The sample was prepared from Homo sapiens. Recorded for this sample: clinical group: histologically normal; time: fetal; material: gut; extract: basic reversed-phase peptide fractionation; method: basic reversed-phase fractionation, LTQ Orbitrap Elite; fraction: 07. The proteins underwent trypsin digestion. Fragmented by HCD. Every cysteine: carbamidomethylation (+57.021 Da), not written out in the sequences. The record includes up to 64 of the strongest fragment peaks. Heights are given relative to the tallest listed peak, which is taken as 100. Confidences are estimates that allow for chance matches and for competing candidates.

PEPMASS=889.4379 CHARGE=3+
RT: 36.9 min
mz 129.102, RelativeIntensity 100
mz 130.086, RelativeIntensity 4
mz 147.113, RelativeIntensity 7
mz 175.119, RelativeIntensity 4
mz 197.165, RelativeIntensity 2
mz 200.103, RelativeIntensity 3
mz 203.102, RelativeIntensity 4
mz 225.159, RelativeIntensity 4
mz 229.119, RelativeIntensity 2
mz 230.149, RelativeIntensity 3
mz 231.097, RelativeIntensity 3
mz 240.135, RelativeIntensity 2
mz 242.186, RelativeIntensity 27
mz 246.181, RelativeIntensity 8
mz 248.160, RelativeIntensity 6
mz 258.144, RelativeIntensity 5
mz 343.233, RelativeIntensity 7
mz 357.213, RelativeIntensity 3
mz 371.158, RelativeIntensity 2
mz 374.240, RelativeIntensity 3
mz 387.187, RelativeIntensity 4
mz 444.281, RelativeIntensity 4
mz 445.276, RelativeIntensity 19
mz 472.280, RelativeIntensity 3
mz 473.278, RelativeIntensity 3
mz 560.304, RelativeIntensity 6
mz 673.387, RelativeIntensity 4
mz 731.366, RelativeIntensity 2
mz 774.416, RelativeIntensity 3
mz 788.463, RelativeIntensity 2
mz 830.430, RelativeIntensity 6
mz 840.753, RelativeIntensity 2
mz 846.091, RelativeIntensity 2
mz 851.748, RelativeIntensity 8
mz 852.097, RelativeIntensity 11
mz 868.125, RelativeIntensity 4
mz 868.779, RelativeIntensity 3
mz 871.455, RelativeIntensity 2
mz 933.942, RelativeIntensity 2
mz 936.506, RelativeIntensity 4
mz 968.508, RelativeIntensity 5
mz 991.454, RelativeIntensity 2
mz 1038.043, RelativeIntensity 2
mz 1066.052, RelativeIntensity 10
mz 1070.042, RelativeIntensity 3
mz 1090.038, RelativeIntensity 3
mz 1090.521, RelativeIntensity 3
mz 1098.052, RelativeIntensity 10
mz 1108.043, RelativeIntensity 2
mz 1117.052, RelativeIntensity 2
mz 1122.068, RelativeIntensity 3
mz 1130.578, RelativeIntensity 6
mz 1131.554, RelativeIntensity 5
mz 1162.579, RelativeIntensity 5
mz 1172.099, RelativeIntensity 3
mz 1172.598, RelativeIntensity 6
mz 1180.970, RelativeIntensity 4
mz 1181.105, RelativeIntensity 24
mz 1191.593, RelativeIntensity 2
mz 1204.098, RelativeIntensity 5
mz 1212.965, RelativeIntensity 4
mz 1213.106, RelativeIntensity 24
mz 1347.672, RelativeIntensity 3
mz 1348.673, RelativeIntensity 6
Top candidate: LKTEGSDLCDRVSEM(ox)QKLDAQVK [0.99]
Modified residues: oxidation on M15
Calculated mass: 2665.3051 Da
Precursor error: -5.0 ppm
Backbone bonds with an ion: 11 of 22
Protein match: Dolichyl-diphosphooligosaccharide--protein glycosyltransferase subunit 1 (RPN1, P04843)
Order not shown by the fragments: G5-D10, R11-K17
Identified fragments: 129.102 y1-H2O, 130.086 y1-NH3, 147.113 y1, 225.159 b2-NH3, 242.186 b2, 246.181 y2, 343.233 b3, 357.213 y3-NH3, 374.240 y3, 444.281 a4, 445.276 y4, 472.280 b4, 560.304 y5, 673.387 y6, 774.416 y13²⁺, 851.748 y22³⁺